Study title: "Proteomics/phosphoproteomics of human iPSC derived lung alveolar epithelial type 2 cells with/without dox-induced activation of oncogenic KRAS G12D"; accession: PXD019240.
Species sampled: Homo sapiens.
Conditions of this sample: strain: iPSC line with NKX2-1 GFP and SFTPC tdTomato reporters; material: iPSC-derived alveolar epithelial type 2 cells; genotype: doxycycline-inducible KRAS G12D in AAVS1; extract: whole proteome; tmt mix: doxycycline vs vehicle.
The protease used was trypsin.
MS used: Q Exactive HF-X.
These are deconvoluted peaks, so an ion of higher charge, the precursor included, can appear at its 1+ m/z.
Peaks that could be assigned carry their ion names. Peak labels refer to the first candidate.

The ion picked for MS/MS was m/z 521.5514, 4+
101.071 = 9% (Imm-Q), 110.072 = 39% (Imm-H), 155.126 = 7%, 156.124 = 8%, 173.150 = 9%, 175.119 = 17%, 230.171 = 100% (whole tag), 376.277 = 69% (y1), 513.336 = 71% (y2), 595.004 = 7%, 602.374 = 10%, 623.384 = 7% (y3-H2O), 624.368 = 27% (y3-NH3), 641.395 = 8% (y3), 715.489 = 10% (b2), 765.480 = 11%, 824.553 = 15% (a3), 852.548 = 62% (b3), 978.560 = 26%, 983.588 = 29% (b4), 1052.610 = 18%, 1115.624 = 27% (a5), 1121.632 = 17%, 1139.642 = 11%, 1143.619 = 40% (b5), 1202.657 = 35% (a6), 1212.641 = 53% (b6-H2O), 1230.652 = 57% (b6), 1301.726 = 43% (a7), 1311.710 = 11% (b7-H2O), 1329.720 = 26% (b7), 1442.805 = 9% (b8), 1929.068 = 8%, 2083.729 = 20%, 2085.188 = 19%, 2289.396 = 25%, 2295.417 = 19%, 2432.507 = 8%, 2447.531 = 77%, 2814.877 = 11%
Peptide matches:
- (+229.16)-QK(+229.16)HMC(+57.02)SVLQHK(+229.16) (prob. 99%)
PTMs: a TMT 6/10/11-plex tag on the N-terminus, a TMT 6/10/11-plex tag on K2, carbamidomethylation on C5 and a TMT 6/10/11-plex tag on K11
Chemical formula: C82[13C]12H158N23[15N]3O22S2
Bond coverage: 9 of 10
Protein match: Leucine-rich repeat flightless-interacting protein 2 (LRRFIP2, Q9Y608)
Taxon: Homo sapiens
Neutral mass: 2082.176 Da
Order taken from the database: Q1-K2